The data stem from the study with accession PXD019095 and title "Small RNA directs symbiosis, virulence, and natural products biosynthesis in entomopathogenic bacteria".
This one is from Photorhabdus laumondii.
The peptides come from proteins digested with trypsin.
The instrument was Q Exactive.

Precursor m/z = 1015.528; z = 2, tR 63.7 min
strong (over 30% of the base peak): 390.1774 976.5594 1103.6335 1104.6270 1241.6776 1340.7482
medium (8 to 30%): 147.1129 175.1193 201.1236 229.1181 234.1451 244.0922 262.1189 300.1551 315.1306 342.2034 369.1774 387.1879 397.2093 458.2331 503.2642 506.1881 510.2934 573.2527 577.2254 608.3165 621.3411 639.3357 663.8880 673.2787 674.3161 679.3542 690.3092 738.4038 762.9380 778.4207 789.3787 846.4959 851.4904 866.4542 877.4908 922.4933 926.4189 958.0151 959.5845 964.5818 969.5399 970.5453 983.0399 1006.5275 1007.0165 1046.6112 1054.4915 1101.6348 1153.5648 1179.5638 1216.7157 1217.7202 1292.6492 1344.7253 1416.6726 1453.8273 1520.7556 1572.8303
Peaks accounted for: {"y1 +K": 147.11, "y2 +S": 234.15, "y3 +Y": 397.21, "y4 +L": 510.29, "y5 +E": 639.34, "y6 +V": 738.40, "y7 +I": 851.49, "y8 +L": 964.58, "y9 +H": 1101.63, "y11 +NE": 1344.73, "y13 +DI": 1572.83, "y16(2+) +LSA": 922.49, "b3 +ADL": 300.16, "b4 +S": 387.19, "b6 +AD": 573.25, "b11": 1179.56, "b12 +I": 1292.65, "b14 +VE": 1520.76, "b4-H2O": 369.18, "precursor-H2O(2+)": 1006.53, "precursor-NH3(2+)": 1007.02, "int. IVE": 342.20}
Best hit: ADLSADINEHLIVELYSK (prob. 99%)
Theoretical neutral mass: 2029.0368 Da; Cleavages seen: 15 of 17; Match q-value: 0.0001; Species: Photorhabdus laumondii
Probably co-isolated: DFNEALVHQVVVAYAAGAR, 2+, precursor 1015.53. Ions: y1 175.12, b4 506.19, b5 577.23, y6 608.32, y7 679.35, b6 690.31, y8 778.42, b7 789.38, y9 877.49, y10 976.56, b9 1054.49, y11 1104.63, b10 1153.56, y12 1241.68, y13 1340.75, y14 1453.83